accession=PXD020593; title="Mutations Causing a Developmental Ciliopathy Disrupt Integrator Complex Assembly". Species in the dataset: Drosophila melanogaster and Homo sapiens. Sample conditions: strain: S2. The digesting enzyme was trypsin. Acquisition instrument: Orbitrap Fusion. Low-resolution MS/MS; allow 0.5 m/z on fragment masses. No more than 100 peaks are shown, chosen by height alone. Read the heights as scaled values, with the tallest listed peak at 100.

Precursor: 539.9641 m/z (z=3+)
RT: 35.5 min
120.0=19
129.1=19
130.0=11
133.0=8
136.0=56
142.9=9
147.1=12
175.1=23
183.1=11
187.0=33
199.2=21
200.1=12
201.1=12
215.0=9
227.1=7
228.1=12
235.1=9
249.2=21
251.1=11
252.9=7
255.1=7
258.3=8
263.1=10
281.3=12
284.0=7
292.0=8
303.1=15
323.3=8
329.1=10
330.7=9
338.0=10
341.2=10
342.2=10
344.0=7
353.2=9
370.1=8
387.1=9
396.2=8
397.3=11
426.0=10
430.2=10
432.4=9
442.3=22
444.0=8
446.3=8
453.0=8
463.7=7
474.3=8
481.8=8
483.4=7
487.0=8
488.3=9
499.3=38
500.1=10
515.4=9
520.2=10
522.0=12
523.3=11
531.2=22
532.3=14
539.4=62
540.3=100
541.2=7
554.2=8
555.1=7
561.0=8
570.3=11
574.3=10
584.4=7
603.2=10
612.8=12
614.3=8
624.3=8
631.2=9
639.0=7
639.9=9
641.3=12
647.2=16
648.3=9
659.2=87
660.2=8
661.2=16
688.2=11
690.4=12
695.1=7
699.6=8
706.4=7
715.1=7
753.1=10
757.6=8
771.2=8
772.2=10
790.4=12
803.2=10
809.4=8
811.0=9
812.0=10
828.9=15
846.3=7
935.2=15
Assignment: TINLLQYIC[Carbamidomethyl]GLGPR (prob. 99%)
Modifications: carbamidomethylation on C9; Monoisotopic mass: 1616.8708 Da; Precursor mass error: -0.2 ppm; Bond coverage: 4 of 13; Observed mass: 1616.870 Da
Labelled peaks:
- 136.0: immonium Y
- 175.1: y1
- 187.0: a2
- 255.1: y2-NH3
- 329.1: b3 or y3
- 442.3: y4
- 499.3: y5
- 500.1: y5+i
- 659.2: y6
- 660.2: y6+i